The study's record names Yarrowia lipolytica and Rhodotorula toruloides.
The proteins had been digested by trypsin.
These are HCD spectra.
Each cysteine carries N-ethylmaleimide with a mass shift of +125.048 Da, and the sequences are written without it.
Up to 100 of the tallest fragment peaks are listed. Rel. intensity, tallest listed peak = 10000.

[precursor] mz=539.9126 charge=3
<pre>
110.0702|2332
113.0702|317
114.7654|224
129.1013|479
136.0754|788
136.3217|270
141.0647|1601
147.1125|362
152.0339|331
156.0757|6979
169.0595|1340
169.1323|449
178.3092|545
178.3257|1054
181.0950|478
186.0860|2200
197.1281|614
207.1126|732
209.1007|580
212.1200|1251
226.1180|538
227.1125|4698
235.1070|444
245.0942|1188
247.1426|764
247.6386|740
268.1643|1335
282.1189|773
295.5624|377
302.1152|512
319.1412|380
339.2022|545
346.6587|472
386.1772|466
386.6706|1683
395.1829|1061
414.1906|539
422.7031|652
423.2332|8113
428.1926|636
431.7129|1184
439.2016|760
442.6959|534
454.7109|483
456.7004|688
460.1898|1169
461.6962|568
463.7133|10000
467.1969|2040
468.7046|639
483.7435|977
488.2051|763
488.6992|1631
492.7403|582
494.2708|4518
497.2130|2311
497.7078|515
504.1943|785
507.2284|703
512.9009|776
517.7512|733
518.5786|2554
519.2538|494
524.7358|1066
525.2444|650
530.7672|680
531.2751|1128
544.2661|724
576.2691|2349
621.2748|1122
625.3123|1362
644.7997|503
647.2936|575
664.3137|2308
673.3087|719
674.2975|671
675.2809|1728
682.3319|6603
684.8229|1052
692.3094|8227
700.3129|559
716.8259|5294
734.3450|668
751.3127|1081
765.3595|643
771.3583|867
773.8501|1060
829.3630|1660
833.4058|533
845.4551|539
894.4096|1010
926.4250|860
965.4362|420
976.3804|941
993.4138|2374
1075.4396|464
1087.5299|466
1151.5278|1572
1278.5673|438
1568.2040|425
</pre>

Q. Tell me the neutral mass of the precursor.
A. Applying (m/z − 1.00728) × 3 yields 1616.716 Da.

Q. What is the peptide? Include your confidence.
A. ANSGHPGAPM(ox)GMAPVAH
Confidence: 0.99

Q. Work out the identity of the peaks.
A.
m/z 156.08: y1
m/z 227.11: y2
m/z 423.23: y4
m/z 212.12: y4^2+
m/z 494.27: y5
m/z 247.64: y5^2+
m/z 625.31: y6
m/z 682.33: y7
m/z 829.36: y8
m/z 926.43: y9
m/z 463.71: y9^2+
m/z 1151.53: y12
m/z 576.27: y12^2+
m/z 644.80: y13^2+
m/z 673.31: y14^2+
m/z 716.83: y15^2+
m/z 773.85: y16^2+
m/z 186.09: b2
m/z 467.20: b5
m/z 621.27: b7
m/z 692.31: b8
m/z 346.66: b8^2+
m/z 395.18: b9^2+
m/z 468.70: b10^2+
m/z 993.41: b11
m/z 497.21: b11^2+
m/z 209.10: y2-H2O
m/z 431.71: y9-CH4SO^2+
m/z 1087.53: y12-CH4SO
m/z 544.27: y12-CH4SO^2+
m/z 684.82: y15-CH4SO^2+
m/z 169.06: b2-NH3
m/z 674.30: b8-H2O
m/z 675.28: b8-NH3
m/z 771.36: b9-H2O
m/z 386.18: b9-H2O^2+
m/z 386.67: b9-NH3^2+
m/z 460.19: b10-NH3^2+
m/z 976.38: b11-NH3
m/z 488.21: b11-H2O^2+
m/z 488.70: b11-NH3^2+
m/z 439.20: a5
m/z 664.31: a8
m/z 518.58: parent-CH4SO^3+
m/z 169.13: internal-PV-CO
m/z 197.13: internal-PV
m/z 226.12: internal-PGA
m/z 245.09: internal-PM(ox)
m/z 268.16: internal-APV
m/z 282.12: internal-SGH
m/z 302.12: internal-PM(ox)G
m/z 339.20: internal-APVA
m/z 504.19: internal-PM(ox)GMA
m/z 110.07: immonium H

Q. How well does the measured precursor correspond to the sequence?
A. The calculated m/z equals 539.9135; accordingly, the error equals -1.7 ppm.

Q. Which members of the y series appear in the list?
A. y1, y2, y4, y5, y6, y7, y8, y9, y12, y13, y14, y15 and y16.

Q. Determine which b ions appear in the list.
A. b2, b5, b7, b8, b9, b10 and b11.